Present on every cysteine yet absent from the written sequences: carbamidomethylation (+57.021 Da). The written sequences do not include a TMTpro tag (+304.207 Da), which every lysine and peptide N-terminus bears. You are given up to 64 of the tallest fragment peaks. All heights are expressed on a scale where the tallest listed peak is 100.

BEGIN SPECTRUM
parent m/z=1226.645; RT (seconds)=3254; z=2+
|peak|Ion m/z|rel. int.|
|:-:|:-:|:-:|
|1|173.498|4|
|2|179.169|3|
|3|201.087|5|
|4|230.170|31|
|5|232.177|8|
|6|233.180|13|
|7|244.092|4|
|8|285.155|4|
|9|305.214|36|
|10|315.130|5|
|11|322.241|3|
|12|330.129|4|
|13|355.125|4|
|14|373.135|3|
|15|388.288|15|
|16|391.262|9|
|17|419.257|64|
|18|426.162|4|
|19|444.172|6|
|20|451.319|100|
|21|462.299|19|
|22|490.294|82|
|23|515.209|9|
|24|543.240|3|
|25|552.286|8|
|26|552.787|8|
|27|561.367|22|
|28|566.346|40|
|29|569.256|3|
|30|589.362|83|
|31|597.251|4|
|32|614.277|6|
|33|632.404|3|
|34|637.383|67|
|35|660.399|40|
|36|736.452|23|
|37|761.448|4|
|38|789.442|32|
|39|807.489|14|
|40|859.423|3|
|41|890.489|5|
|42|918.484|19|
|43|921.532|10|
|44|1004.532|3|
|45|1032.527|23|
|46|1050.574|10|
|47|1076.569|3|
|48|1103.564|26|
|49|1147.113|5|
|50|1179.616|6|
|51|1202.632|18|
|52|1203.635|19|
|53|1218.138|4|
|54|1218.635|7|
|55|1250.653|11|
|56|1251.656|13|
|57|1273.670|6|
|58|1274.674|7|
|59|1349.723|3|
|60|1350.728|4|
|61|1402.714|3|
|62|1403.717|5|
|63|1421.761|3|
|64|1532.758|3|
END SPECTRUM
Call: NAVAEENAVAEENAVADK
Confidence: confident, 99%
Other contenders: none found
PTMs: only the fixed ones | Monoisotopic mass: 2451.2738 Da | Intensity explained: 86% | Bonds covered: 17 of 17 | Protein match: Outer kinetochore KNL1 complex subunit ZWINT (Zwint, Q8VIL3) | Location: 13-30 | Species: Rattus norvegicus | Neutral mass: 2451.275 Da
Fragment matches: 201.087 internal-AE; 244.092 internal-EN; 285.155 internal-NAV; 305.214 whole tag; 315.130 internal-ENA; 330.129 internal-AEE; 355.125 internal-EEN-H2O; 373.135 internal-EEN; 391.262 a1+; 419.257 b1+; 444.172 internal-AEEN; 451.319 y1+; 462.299 a2+; 490.294 b2+; 561.367 a3+; 566.346 y2+; 589.362 b3+; 632.404 a4+; 637.383 y3+; 660.399 b4+; 736.452 y4+; 761.448 a5+; 789.442 b5+; 807.489 y5+; 890.489 a6+; 918.484 b6+; 921.532 y6+; 1004.532 a7+; 1032.527 b7+; 1050.574 y7+; 1103.564 b8+; 1179.616 y8+; 1202.632 b9+; 1203.635 b9+ isotope; 1218.138 p-NH3++; 1218.635 p-NH3++ isotope; 1250.653 y9+; 1251.656 y9+ isotope; 1273.670 b10+; 1274.674 b10+ isotope; 1349.723 y10+; 1350.728 y10+ isotope; 1402.714 b11+; 1403.717 b11+ isotope

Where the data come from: Origin (species): Rattus norvegicus. Conditions of this sample: material: whole brain. enzyme=trypsin. Fragmentation by HCD; spectra measured on Orbitrap Fusion.